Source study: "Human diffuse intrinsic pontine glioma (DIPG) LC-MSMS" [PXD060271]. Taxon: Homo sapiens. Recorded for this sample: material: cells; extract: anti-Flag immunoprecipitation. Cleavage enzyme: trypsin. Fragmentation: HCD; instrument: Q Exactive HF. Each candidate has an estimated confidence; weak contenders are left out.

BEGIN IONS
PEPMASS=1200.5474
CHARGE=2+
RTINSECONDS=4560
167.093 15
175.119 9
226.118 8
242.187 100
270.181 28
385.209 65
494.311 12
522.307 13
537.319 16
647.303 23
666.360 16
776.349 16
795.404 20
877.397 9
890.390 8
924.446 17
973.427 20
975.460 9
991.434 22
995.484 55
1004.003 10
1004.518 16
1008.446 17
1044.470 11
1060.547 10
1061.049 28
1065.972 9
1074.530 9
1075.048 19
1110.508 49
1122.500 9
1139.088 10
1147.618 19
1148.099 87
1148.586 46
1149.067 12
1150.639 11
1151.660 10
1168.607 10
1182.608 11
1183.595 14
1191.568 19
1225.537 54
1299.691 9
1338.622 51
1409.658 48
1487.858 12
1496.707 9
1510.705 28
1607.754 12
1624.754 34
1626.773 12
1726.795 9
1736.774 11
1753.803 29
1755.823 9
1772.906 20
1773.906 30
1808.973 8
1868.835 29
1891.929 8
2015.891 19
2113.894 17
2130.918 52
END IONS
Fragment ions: 537.319: y4, 666.360: y5 +E, 795.404: y6 +E, 924.446: y7 +E, 995.484: y8 +A, 1110.508: y9 +D, 1225.537: y10 +D, 1338.622: y11 +L, 1409.658: y12 +A, 1510.705: y13 +T, 1624.754: y14 +N, 1753.803: y15 +E, 877.397: y15++, 1868.835: y16 +D, 2015.891: y17 +F, 1008.446: y17++, 2130.918: y18 +D, 1065.972: y18++, 1122.500: y19++ +I, 270.181: b2 +(+57.02)-VI, 385.209: b3 +D, 647.303: b5 +FD, 776.349: b6 +E, 890.390: b7 +N, 991.434: b8 +T, 1736.774: y15-NH3, 2113.894: y18-NH3, 973.427: b8-H2O, 1044.470: b9-H2O, 242.187: a2
Best match: (+57.02)-VIDFDENTALDDAEEESFRK, favoured
Precursor neutral mass: 2399.080 Da